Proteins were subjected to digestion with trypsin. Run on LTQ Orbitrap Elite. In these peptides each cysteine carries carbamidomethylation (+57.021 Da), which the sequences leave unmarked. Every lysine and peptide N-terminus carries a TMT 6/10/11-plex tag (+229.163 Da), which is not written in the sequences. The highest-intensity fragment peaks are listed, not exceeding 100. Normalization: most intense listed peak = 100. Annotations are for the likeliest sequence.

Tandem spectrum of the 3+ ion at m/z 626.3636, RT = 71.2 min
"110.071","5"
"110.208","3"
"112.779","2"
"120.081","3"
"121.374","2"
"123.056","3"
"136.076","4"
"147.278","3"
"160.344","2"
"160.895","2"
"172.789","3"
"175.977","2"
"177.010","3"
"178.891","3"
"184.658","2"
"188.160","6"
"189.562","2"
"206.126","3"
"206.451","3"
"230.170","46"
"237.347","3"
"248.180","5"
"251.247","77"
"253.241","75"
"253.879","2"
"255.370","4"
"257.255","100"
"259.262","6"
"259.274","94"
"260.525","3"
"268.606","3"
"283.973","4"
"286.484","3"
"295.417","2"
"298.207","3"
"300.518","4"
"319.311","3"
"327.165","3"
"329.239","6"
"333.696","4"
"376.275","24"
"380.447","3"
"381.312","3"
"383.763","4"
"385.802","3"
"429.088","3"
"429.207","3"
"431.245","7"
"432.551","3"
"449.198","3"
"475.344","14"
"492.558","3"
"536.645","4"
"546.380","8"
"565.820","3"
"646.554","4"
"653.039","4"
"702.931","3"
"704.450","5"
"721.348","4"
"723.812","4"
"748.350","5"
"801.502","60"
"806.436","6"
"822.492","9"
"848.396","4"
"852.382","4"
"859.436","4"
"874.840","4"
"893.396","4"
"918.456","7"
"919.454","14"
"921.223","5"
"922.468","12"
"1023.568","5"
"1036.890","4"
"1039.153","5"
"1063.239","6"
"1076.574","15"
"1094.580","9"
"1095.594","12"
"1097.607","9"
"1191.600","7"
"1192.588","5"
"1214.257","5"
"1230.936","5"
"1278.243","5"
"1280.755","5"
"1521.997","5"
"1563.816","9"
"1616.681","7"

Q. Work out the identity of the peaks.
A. 376.275 is y1, 475.344 is y2, 546.380 is y3, 704.450 is y5, 801.502 is y6, 329.239 is b1, 1076.574 is b5, 230.170 is intact tag

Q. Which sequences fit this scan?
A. VKCDDPGTAVK
Match probability: 0.99
Competing matches: none close